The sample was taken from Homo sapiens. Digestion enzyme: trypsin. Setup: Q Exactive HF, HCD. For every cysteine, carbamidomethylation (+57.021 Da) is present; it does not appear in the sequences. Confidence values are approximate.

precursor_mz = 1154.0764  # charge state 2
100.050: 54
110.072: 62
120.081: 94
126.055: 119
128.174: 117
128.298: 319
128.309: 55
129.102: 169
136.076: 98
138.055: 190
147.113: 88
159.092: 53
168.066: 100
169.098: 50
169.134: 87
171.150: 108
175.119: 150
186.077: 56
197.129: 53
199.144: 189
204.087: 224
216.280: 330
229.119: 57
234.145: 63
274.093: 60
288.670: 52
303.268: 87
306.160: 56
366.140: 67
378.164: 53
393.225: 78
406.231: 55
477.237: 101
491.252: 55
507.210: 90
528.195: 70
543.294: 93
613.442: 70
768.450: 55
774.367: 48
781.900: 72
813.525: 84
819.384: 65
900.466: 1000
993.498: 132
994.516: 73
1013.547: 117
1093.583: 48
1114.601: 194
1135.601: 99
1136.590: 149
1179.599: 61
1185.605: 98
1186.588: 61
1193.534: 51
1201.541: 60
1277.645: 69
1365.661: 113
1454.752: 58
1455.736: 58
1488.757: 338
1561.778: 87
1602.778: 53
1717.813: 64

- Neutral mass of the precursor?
  By the relation M = (m/z − 1.00728) × 2, M is 2306.138 Da.

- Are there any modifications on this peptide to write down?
  No, there is none to report.

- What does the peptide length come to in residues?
  Its length is 20 residues.

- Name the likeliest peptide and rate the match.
  VVYDLDNPNYTIPEEGDILK
Probability: 0.99
Not ruled out: -

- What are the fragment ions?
  - 147.113: y1+
- 900.466: y8+
- 1013.547: y9+
- 1114.601: y10+
- 1277.645: y11+
- 1488.757: y13+
- 1602.778: y14+
- 1717.813: y15+
- 199.144: b2+
- 477.237: b4+
- 819.384: b7+
- 1193.534: b10+
- 129.102: y1-H2O+
- 171.150: a2+
- 378.164: VYD internal
- 491.252: VYDL internal
- 507.210: YDLD internal
- 528.195: PEEGD internal
- 136.076: Imm-Y

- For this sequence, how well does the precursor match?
  Theoretical m/z = 1154.0732, thus error = +2.8 ppm.